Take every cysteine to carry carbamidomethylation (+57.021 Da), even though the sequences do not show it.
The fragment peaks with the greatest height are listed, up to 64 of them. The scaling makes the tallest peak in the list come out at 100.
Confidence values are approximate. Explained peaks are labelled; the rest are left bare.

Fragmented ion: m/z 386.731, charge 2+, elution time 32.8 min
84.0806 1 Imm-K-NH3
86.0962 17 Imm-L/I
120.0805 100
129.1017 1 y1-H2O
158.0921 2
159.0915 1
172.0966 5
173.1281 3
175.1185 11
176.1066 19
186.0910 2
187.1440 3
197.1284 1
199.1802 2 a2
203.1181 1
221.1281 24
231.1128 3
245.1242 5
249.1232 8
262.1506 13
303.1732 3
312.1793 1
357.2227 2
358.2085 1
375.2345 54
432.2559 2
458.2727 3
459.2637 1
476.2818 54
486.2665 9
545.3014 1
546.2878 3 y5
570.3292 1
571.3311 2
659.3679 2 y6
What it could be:
  LLGDVQK, 65%
Measured neutral mass: 771.447 Da

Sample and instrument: organism=Homo sapiens. Proteins were cut into peptides with trypsin. Fragmentation = HCD.